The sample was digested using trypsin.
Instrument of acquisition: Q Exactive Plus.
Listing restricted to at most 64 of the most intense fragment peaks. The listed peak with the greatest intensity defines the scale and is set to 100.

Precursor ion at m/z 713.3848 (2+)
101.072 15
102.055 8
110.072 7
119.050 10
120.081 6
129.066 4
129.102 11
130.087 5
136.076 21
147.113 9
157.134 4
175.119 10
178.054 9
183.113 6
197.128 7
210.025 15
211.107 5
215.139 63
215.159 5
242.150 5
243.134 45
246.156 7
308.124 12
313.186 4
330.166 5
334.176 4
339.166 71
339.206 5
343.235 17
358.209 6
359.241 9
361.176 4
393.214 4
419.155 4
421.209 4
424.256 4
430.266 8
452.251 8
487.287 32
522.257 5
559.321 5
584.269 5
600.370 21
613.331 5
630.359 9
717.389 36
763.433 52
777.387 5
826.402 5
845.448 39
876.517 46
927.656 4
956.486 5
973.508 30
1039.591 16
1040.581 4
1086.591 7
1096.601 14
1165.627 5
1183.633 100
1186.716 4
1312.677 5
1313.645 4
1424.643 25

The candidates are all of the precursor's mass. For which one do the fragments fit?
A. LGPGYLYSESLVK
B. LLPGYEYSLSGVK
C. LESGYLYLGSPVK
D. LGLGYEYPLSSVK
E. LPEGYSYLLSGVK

Answer: C

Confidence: secure, 99%
Peaks accounted for:
- 1183.633: y11+
- 215.139: a2+
- 763.433: y7+
- 876.517: y8+
- 243.134: b2+
- 487.287: y5+
- 136.076: immonium Y
- 600.370: y6+
- 343.235: y3+
- 1039.591: y9+
- 1096.601: y10+
- 308.124: internal-SGY
- 129.102: y1-H2O+
- 147.113: y1+
- 102.055: immonium E
- 430.266: y4+
- 197.128: internal-PV
- 1312.677: y12+
- 1165.627: y11-H2O+
- 826.402: b7+
- 330.166: b3+
- 130.087: y1-NH3+
- 421.209: internal-SGYL
- 334.176: internal-GYL